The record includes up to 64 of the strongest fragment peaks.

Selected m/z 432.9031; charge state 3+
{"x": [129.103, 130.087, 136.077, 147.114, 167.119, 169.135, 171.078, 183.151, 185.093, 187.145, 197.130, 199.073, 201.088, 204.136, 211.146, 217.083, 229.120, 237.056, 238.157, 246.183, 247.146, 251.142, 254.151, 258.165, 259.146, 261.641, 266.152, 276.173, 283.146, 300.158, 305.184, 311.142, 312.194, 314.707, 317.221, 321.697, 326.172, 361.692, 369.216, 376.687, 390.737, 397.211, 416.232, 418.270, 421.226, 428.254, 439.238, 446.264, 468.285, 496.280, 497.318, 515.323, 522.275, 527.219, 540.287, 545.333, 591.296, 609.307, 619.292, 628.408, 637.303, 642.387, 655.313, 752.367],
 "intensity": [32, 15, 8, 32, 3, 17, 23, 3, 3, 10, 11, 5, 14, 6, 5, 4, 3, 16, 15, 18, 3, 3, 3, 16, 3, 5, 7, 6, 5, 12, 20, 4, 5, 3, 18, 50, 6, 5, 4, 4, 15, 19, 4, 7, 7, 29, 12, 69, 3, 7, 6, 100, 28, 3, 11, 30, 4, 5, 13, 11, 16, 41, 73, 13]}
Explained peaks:
y1 +K	147.114
y2 +V	246.183
y3 +A	317.221
y4 +E	446.264
y5 +V	545.333
y6 +P	642.387
y6++	321.697
b2 +KF	276.173
b3 +Y	439.238
b4 +T	540.287
b5 +D	655.313
b6 +P	752.367
b6++	376.687
y1-H2O	129.103
y1-NH3	130.087
y4-H2O	428.254
b2-H2O	258.165
b2-NH3	259.146
b3-H2O	421.226
b4-H2O	522.275
b4-H2O++	261.641
b5-H2O	637.303
internal PV-CO	169.135
internal PV	197.130
internal TD-H2O	199.073
internal EA	201.088
internal TD	217.083
internal VE	229.120
internal FY-CO	283.146
internal VEA	300.158
internal FY	311.142
internal PVE	326.172
internal PVEA	397.211
internal PVEAV	496.280
internal FYTD	527.219
Y immonium	136.077
Possible peptides:
1. KFYTDPVEAVK, high, 99%
Monoisotopic mass: 1295.6762 Da
Error: +8.7 ppm
Share of listed intensity explained: 68%
Bonds covered: 9 of 10
From protein: Succinyl-CoA:3-ketoacid coenzyme A transferase 1, mitochondrial (OXCT1, P55809)
Protein positions: 41-51

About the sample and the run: The sample was prepared from Homo sapiens. Ions fragmented via HCD.